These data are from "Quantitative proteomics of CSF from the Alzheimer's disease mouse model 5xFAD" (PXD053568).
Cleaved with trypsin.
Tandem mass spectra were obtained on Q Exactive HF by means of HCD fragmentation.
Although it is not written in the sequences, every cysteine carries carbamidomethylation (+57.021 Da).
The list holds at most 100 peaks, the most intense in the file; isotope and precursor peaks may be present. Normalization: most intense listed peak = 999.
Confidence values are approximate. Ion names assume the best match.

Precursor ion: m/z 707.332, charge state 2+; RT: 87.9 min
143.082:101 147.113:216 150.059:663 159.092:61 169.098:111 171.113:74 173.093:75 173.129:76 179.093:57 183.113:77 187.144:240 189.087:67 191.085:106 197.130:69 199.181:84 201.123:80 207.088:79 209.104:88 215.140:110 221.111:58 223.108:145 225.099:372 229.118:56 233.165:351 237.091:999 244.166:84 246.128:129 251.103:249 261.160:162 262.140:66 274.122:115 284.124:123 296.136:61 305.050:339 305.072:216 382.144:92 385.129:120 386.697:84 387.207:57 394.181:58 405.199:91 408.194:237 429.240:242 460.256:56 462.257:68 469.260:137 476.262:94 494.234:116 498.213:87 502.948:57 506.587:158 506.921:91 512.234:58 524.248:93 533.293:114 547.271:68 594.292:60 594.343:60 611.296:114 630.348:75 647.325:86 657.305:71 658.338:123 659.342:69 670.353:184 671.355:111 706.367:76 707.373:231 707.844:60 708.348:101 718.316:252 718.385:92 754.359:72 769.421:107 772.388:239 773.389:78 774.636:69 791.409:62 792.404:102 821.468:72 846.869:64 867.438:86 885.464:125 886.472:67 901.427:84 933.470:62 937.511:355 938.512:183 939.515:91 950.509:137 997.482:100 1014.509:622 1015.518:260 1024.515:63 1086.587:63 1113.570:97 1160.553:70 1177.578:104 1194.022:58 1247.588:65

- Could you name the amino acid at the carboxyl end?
  That is methionine (M).

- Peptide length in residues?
  The peptide is 11 residues long.

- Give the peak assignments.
  y1 +M 150.059, y2 +S 237.091, b2 +FI 261.160, b3 +M[Oxidation] 408.194, b5 +IH 658.338, b6 +N 772.388, b6++ 386.697, b7 +L 885.464, b8 +E 1014.509, b9 +Y 1177.578, y3-H2O 382.144, b5-CH4SO 594.343, b6-H2O 754.359, b7-CH4SO 821.468, b8-CH4SO 950.509, b8-NH3 997.482, b9-CH4SO 1113.570, b9-NH3 1160.553, b10-NH3 1247.588, a2 233.165, a5 630.348, internal-HNLE 494.234, b5 iso1 659.342, b6 iso1 773.389, b7 iso1 886.472, b8 iso1 1015.518

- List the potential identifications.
  FIM[Oxidation]IHNLEYSM
Est. probability: 0.99